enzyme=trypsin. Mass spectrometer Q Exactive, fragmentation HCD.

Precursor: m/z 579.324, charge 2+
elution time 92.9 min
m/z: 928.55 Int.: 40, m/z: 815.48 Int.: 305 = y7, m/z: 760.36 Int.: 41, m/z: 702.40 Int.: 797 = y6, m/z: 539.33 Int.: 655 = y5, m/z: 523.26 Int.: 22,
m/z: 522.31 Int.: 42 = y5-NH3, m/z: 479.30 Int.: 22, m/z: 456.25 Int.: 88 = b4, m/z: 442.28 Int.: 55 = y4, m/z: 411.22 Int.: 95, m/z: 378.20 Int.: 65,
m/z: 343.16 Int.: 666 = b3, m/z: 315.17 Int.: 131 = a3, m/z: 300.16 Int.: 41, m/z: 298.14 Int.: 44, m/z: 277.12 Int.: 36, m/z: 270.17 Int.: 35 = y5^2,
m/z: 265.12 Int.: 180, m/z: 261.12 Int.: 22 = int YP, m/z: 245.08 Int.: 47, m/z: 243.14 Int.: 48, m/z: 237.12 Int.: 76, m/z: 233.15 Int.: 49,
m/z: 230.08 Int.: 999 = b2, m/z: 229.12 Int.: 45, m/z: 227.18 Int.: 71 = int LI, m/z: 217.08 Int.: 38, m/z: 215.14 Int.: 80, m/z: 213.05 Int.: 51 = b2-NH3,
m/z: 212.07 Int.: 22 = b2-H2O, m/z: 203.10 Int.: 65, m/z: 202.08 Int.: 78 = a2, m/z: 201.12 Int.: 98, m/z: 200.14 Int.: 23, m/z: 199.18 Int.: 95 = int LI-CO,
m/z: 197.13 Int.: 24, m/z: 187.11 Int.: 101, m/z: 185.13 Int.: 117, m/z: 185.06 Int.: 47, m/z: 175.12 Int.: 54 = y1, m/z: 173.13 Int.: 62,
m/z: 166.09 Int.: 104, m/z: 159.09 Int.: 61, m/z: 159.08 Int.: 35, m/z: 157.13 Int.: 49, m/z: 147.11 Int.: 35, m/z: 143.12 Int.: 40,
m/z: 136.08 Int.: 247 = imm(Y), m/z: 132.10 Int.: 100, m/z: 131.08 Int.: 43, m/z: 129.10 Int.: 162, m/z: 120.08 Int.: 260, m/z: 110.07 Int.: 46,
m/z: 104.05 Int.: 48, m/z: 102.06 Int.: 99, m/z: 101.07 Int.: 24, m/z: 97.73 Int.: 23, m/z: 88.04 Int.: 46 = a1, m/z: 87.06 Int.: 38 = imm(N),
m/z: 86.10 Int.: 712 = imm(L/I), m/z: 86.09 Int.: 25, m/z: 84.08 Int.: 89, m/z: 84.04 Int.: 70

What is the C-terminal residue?
Arginine [R].

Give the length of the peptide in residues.
Peptide length = 10 residues.

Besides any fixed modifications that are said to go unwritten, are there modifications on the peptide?
None to report.

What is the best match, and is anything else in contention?
DNLIYPPIGR (almost certain)

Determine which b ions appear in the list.
b2, b3 and b4.

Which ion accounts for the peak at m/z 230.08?
What appears at m/z 230.08 is b2, namely the first 2 residues (DN), charge 1+.

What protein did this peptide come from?
Thyroglobulin type-1 domain-containing protein (NEMVEDRAFT_v1g113598, A7SCV6), residues 134 to 143.